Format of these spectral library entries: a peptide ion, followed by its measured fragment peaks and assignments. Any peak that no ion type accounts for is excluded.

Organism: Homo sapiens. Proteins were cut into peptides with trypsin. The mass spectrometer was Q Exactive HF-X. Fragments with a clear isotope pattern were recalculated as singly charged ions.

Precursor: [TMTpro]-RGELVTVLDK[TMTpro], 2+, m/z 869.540
<pre>
- 305.214   9 = cleaved tag
- 451.320   22 = y1
- 461.316   6 = b1
- 566.347   4 = y2
- 619.385   2 = a3
- 630.353   3 = b3-NH3
- 647.380   7 = b3
- 679.431   5 = y3
- 743.437   4 = b4-NH3
- 760.463   2 = b4
- 778.500   2 = y4
- 831.537   2 = a5
- 842.506   5 = b5-NH3
- 859.533   2 = b5
- 860.533   3 = precursor-H2O++
- 879.547   3 = y5
- 943.553   3 = b6-NH3
- 960.577   3 = b6
- 1031.653   4 = a7
- 1042.622   3 = b7-NH3
- 1059.649   4 = b7
- 1144.738   4 = a8
- 1155.705   2 = b8-NH3
- 1172.733   4 = b8
- 1270.733   5 = b9-NH3
- 1277.763   2 = y9
- 1287.759   68 = b9
- 1738.072   100 = precursor
</pre>
How sure: very strong

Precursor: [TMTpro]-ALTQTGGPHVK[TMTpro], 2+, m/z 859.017
<pre>
- 110.072   5 = immonium H
- 207.124   3 = int(PH-CO)
- 235.119   3 = int(PH)
- 305.214   11 = cleaved tag
- 348.257   10 = a1
- 376.252   33 = b1
- 451.320   44 = y1
- 461.341   3 = a2
- 489.336   21 = b2
- 550.389   24 = y2
- 590.384   14 = b3
- 687.448   8 = y3
- 690.448   3 = a4
- 700.432   3 = b4-H2O
- 718.443   15 = b4
- 784.501   25 = y4
- 819.492   10 = b5
- 841.523   13 = y5
- 876.512   9 = b6
- 898.544   22 = y6
- 933.534   21 = b7
- 999.592   19 = y7
- 1110.625   5 = y8-NH3
- 1127.653   4 = y8
- 1139.651   24 = a9
- 1149.631   4 = b9-H2O
- 1167.646   41 = b9
- 1228.698   15 = y9
- 1238.720   12 = a10
- 1266.714   13 = b10
- 1341.782   12 = y10
- 1717.027   100 = precursor
</pre>
How sure: very strong